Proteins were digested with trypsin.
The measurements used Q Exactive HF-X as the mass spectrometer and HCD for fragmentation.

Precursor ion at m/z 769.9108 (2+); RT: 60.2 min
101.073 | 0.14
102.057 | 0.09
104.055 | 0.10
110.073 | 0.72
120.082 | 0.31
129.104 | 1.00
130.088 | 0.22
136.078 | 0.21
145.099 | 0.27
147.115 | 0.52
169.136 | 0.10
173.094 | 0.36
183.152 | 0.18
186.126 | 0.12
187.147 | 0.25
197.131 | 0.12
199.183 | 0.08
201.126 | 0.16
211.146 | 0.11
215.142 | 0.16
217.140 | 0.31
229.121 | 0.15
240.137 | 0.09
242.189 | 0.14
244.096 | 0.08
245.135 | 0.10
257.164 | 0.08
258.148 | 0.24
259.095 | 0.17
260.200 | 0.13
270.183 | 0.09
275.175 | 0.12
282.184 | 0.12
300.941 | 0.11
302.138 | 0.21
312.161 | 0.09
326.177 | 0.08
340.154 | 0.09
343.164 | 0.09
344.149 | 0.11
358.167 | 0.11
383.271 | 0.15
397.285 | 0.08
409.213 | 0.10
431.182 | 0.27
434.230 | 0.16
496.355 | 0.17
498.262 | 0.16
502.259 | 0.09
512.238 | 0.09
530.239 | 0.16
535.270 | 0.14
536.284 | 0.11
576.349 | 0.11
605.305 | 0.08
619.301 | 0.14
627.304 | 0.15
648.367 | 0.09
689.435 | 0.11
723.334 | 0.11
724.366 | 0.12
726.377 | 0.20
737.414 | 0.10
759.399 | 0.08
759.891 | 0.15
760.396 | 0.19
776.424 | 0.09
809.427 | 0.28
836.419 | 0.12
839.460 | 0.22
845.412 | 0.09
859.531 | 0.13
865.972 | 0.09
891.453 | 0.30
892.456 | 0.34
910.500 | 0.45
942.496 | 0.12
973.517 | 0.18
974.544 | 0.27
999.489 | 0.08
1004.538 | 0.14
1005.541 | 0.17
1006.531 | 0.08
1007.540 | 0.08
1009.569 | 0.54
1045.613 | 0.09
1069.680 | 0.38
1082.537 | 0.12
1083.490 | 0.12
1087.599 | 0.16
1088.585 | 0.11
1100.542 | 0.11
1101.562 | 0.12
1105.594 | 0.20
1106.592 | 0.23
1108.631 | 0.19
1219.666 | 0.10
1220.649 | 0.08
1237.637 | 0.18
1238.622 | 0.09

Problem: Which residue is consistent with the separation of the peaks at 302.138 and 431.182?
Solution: The peaks are 129.044 apart, matching glutamate (E) with residue mass 129.043.

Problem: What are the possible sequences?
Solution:
- TAEEVVALVESYTK, probability 99%

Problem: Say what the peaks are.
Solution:
ion	m/z
y1-H2O	129.104
y9	1009.569
y1	147.115
y8	910.500
b2	173.094
b4	431.182
a2	145.099
y1-NH3	130.088
y7	839.460
b3	302.138
immonium Y	136.078
y6	726.377
y10	1108.631
y4	498.262
internal-VVAL	383.271
y5	627.304
internal-EEV	358.167
y11-H2O	1219.666
b5-H2O	512.238
internal-VVA	270.183
immonium E	102.057
internal-EEV-H2O	340.154
y11-NH3	1220.649

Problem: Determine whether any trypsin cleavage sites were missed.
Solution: No site was missed.

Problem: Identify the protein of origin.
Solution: Phosphoenolpyruvate-protein phosphotransferase (ptsP, A0A5F0N0H4, Carnobacterium divergens), residues 560 to 573 (shared; other genes: 1).

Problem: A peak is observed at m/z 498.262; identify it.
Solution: The ion at m/z 498.262 is y4, corresponding to the last 4 residues (SYTK), charge 1+.

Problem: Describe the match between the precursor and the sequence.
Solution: Theoretical m/z = 769.9011, thus error = +12.7 ppm.